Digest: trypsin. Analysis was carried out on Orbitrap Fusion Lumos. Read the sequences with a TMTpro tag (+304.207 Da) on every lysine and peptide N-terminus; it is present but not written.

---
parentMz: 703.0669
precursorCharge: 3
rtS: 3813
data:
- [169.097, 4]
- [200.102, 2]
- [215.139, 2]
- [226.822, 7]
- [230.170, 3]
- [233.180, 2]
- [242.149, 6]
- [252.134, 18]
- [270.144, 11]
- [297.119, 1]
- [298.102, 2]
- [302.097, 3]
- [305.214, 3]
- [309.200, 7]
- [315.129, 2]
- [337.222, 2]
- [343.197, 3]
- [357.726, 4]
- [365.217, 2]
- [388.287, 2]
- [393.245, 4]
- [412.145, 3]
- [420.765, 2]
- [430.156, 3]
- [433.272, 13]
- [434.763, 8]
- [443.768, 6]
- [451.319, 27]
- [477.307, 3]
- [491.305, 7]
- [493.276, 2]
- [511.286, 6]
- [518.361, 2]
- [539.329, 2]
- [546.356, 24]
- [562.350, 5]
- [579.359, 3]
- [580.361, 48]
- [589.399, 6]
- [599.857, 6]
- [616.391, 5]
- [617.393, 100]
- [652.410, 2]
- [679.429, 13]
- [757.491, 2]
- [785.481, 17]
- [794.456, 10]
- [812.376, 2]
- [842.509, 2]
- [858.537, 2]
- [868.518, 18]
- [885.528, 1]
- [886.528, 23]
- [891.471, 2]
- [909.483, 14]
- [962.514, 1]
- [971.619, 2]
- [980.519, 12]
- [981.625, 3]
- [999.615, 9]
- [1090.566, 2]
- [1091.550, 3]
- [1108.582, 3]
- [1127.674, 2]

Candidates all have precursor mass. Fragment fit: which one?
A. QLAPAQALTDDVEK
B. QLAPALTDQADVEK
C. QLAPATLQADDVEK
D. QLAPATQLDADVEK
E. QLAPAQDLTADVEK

Option C. A count of matched b and y ions gives 9 for A, 10 for B, 14 for C, 11 for D and 8 for E.

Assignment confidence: 99%
Annotation: 169.097: internal-AP, 200.102: internal-QA, 215.139: internal-TL, 242.149: internal-LQ, 252.134: internal-PAT-H2O, 270.144: internal-PAT, 302.097: internal-ADD, 305.214: cleaved tag, 315.129: internal-QAD, 343.197: internal-TLQ, 430.156: internal-QADD, 433.272: b1, 451.319: y1, 511.286: internal-PATLQ, 518.361: a2, 546.356: b2, 562.350: y2-H2O, 580.361: y2, 589.399: a3, 617.393: b3, 679.429: y3, 757.491: a5, 785.481: b5, 794.456: y4, 858.537: a6, 868.518: b6-H2O, 886.528: b6, 891.471: y5-H2O, 909.483: y5, 962.514: y6-H2O, 971.619: a7, 980.519: y6, 999.615: b7, 1090.566: y7-H2O, 1091.550: y7-NH3, 1108.582: y7, 1127.674: b8